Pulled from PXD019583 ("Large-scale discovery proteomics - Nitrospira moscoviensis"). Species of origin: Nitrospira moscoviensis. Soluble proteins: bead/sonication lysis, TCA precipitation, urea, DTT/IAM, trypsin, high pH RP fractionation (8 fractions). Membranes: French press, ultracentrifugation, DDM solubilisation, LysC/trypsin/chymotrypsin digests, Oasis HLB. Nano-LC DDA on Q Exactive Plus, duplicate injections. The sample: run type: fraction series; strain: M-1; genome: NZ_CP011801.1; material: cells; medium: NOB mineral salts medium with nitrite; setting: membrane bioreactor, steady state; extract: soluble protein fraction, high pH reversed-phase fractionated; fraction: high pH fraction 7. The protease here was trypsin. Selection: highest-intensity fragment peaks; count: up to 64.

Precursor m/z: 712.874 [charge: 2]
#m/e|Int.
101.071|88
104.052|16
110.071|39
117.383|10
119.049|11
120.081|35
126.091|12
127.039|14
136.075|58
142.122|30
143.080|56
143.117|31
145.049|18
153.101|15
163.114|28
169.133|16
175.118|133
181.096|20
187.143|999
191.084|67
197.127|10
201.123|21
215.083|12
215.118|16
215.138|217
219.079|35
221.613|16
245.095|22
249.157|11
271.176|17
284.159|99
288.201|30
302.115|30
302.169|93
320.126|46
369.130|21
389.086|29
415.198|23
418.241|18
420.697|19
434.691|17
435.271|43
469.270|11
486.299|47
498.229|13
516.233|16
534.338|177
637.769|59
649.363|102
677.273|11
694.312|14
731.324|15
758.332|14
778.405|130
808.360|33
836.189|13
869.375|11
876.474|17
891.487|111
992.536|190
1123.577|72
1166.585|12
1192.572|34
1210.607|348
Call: TISMTLEDVFLR
Est. probability: 99%
Also possible: none
PTMs: none | Molecular formula: C63H105N15O20S | Monoisotopic mass: 1423.7381 Da | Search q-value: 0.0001 | Source protein: ABC-type transport system, ATPase component (NITMOv2_1175, A0A0K2G9F7) | Protein positions: 291-302 | Taxon: Nitrospira moscoviensis | Observed mass: 1423.733 Da
Labelled peaks: 104.052 -> immonium M, 120.081 -> immonium F, 175.118 -> y1, 187.143 -> a2, 191.084 -> int(SM-28), 197.127 -> b2-18, 201.123 -> int(IS), 215.138 -> b2, 219.079 -> int(SM), 271.176 -> y2-17, 284.159 -> b3-18, 288.201 -> y2, 302.115 -> int(SMT-18), 302.169 -> b3, 320.126 -> int(SMT), 415.198 -> b4-18, 418.241 -> y3-17, 435.271 -> y3, 534.338 -> y4, 649.363 -> y5, 778.405 -> y6, 891.487 -> y7, 992.536 -> y8, 1123.577 -> y9, 1210.607 -> y10